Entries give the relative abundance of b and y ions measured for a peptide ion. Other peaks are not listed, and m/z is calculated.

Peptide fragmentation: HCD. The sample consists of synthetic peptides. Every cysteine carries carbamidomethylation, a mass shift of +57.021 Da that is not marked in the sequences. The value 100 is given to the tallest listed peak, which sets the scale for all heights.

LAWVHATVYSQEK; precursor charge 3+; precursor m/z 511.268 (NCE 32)
[147.113, 10%] y1
[185.128, 36%] b2
[276.155, 9%] y2
[304.171, 3%] b5(2+)
[327.658, 2%] y5(2+)
[371.208, 2%] b3
[390.214, 1%] b7(2+)
[404.214, 3%] y3
[491.246, 20%] y4
[531.764, 100%] y9(2+)
[581.299, 25%] y10(2+)
[607.335, 1%] b5
[654.309, 29%] y5
[674.338, 42%] y11(2+)
[678.372, 2%] b6
[709.857, 56%] y12(2+)
[753.378, 12%] y6
[779.420, 3%] b7
[854.425, 31%] y7
[925.463, 39%] y8
[1062.521, 25%] y9
[1161.590, 5%] y10

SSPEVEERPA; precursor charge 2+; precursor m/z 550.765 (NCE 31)
[175.071, 4%] b2
[187.108, 4%] y2
[343.209, 2%] y3
[401.167, 2%] b4
[463.733, 100%] y8(2+)
[472.251, 6%] y4
[507.249, 2%] y9(2+)
[601.294, 13%] y5
[700.362, 21%] y6
[829.405, 9%] y7
[914.421, 1%] b8
[926.458, 11%] y8

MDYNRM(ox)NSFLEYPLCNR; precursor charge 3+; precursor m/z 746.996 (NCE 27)
[175.119, 4%] y1
[247.075, 5%] b2
[330.168, 25%] y5(2+)
[410.138, 2%] b3
[411.700, 10%] y6(2+)
[449.193, 7%] y3
[471.184, 2%] b7(2+)
[514.700, 9%] b8(2+)
[562.277, 8%] y4
[588.234, 6%] b9(2+)
[644.776, 6%] b10(2+)
[659.329, 100%] y5
[680.282, 1%] b5
[709.297, 8%] b11(2+)
[822.393, 41%] y6
[858.403, 1%] y13(2+)
[941.360, 3%] b7
[951.435, 34%] y7
[996.956, 3%] y15(2+)
[1028.392, 7%] b8
[1054.470, 4%] y16(2+)
[1064.519, 13%] y8
[1175.461, 14%] b9
[1211.588, 4%] y9
[1288.545, 4%] b10
[1417.588, 9%] b11
[1580.651, 2%] b12

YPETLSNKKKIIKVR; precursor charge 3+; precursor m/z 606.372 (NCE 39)
[175.119, 55%] y1
[261.123, 14%] b2
[274.187, 12%] y2
[378.776, 5%] y6(2+)
[390.166, 3%] b3
[402.282, 27%] y3
[442.824, 7%] y7(2+)
[491.214, 2%] b4
[506.871, 8%] y8(2+)
[515.366, 51%] y4
[563.893, 8%] y9(2+)
[607.409, 36%] y10(2+)
[628.450, 79%] y5
[663.951, 19%] y11(2+)
[714.475, 44%] y12(2+)
[756.545, 100%] y6
[778.996, 37%] y13(2+)
[827.522, 15%] y14(2+)
[884.640, 60%] y7
[1012.735, 16%] y8
[1126.778, 14%] y9
[1213.810, 24%] y10
[1326.894, 4%] y11
[1427.942, 2%] y12

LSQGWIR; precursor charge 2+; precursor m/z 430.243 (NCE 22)
[175.119, 16%] y1
[201.123, 42%] b2
[288.203, 10%] y2
[329.182, 3%] b3
[330.185, 40%] y5(2+)
[373.701, 17%] y6(2+)
[386.203, 3%] b4
[474.282, 11%] y3
[531.304, 87%] y4
[572.283, 2%] b5
[659.362, 100%] y5
[685.367, 1%] b6
[746.394, 89%] y6

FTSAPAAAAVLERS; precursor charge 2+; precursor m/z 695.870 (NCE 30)
[249.123, 18%] b2
[262.151, 3%] y2
[336.155, 6%] b3
[391.194, 3%] y3
[407.193, 5%] b4
[444.251, 4%] y9(2+)
[492.777, 38%] y10(2+)
[504.278, 8%] y4
[528.296, 4%] y11(2+)
[603.346, 8%] y5
[674.383, 12%] y6
[745.420, 16%] y7
[816.457, 14%] y8
[887.495, 11%] y9
[984.547, 100%] y10
[1055.584, 7%] y11
[1142.616, 20%] y12
[1243.664, 1%] y13